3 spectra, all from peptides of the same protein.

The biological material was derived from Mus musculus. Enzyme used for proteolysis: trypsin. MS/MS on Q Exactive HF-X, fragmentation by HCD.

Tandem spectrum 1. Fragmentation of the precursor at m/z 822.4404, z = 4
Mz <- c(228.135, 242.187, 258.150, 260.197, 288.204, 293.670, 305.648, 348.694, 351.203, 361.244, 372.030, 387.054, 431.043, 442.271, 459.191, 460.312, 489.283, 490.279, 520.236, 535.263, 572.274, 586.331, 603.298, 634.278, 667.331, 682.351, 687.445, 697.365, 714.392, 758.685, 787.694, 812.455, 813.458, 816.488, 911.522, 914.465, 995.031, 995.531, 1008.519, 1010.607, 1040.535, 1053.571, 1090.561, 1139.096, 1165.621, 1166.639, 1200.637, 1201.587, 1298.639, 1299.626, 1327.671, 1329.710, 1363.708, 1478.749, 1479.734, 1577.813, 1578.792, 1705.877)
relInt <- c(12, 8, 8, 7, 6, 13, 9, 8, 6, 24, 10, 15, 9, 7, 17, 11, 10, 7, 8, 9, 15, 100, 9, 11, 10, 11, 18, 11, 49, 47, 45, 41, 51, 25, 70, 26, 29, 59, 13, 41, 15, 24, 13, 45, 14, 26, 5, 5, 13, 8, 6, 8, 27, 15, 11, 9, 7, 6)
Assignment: LKNLEDVVVPTMEIKVDPTGEYENLVTIK (firm)
Fragment assignments:
242.187: b2+
260.197: y2+
361.244: y3+
459.191: internal PTME
460.312: y4+
490.279: y8++
572.274: internal PTMEI
682.351: y12++
687.445: y6+
812.455: b7+
816.488: y7+
911.522: b8+
1010.607: b9+
1090.561: y19++
1139.096: y20++
1165.621: y10+
1363.708: y12+
1478.749: y13+
1577.813: y14+
1705.877: y15+

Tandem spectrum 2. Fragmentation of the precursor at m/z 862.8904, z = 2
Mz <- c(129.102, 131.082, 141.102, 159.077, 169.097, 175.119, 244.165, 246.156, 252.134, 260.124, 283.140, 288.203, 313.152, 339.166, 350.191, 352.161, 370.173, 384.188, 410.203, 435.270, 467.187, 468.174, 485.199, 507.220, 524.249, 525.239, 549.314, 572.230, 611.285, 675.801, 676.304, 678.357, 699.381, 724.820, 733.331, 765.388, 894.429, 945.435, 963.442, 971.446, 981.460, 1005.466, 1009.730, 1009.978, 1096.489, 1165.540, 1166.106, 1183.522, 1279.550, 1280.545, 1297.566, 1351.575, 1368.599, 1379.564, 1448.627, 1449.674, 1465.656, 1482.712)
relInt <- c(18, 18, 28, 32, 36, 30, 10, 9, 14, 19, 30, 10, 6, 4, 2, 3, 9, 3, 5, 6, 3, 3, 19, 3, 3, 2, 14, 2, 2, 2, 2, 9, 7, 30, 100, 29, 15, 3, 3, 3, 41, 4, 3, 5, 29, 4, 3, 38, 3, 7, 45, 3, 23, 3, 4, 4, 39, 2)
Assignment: SATPANSDSESENFLR (firm)
Fragment assignments:
131.082: a2+
141.102: internal PA-CO
159.077: b2+
169.097: internal PA
175.119: y1+
260.124: b3+
283.140: internal PAN
288.203: y2+
339.166: b4-H2O+
370.173: internal PANS
384.188: internal TPAN
410.203: b5-H2O+
435.270: y3+
485.199: internal PANSD
524.249: b6-H2O+
549.314: y4+
572.230: internal PANSDS
675.801: y12-H2O++
676.304: y12-H2O++ M+1
678.357: y5+
724.820: y13-NH3++
733.331: y13++
765.388: y6+
894.429: y7+
981.460: y8+
1096.489: y9+
1183.522: y10+
1279.550: y11-H2O+
1280.545: y11-NH3+
1297.566: y11+
1351.575: y12-NH3+
1368.599: y12+
1448.627: y13-NH3+
1465.656: y13+

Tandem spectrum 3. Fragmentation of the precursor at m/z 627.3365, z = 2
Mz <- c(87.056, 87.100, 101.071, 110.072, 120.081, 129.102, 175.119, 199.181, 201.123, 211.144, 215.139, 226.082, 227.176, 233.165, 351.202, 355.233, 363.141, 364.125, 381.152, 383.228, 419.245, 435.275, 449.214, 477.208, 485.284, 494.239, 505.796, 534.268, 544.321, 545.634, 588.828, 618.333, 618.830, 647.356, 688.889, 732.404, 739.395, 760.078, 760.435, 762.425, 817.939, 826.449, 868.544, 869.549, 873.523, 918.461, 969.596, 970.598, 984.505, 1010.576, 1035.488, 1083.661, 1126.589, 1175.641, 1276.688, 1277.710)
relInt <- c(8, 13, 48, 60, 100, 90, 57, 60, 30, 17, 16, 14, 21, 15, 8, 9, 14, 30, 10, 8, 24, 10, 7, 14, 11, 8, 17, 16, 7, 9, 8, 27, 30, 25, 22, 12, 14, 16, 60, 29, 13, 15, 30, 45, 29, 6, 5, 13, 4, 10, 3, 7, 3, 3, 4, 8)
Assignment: QDHLLLDMLR (firm)
Fragment assignments:
101.071: a1+
110.072: H immonium
175.119: y1+
199.181: internal LL-CO
226.082: b2-H2O+
227.176: internal LL
363.141: b3-H2O+
364.125: b3-NH3+
381.152: b3+
419.245: y3+
477.208: b4-NH3+
494.239: b4+
505.796: y8++
534.268: y4+
618.333: prec-H2O++
618.830: prec-NH3++
647.356: y5+
760.435: y6+
873.523: y7+
1010.576: y8+

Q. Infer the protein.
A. Serine-protein kinase ATM (Atm, Q62388).